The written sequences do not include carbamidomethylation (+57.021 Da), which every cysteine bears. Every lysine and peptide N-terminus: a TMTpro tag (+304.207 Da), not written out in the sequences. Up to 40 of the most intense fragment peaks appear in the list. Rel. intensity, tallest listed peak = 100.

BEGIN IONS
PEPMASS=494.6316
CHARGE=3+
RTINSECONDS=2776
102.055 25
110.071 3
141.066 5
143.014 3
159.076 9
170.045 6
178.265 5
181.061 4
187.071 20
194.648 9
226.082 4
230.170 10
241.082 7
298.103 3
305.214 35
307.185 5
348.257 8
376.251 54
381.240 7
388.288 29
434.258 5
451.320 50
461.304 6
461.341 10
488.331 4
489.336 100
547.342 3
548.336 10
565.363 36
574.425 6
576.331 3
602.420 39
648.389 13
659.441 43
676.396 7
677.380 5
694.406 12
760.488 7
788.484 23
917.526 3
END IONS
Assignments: 451.32: y1 | 565.36: y2 | 694.41: y3 | 376.25: b1 | 489.34: b2 | 602.42: b3 | 659.44: b4 | 788.48: b5 | 917.53: b6 | 548.34: y2-17 | 676.40: y3-18 | 677.38: y3-17 | 348.26: a1 | 461.34: a2 | 574.43: a3 | 760.49: a5 | 159.08: int. GE-28 | 187.07: int. GE | 102.06: immonium E | 305.21: whole tag
ID: ALLGEENK (near certain)
Formula: C53[13C]14H114N12[15N]4O20; Monoisotopic mass: 1480.8746 Da; Precursor mass error: -1.1 ppm; Bond coverage: 7 of 7; Specificity: one end was not made by the enzyme; Stretches of unproven order: none

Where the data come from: Sample origin: Mus musculus. Experimental condition: material: heart. Enzyme: trypsin. Fragment spectra were generated by HCD and measured on Orbitrap Fusion Lumos.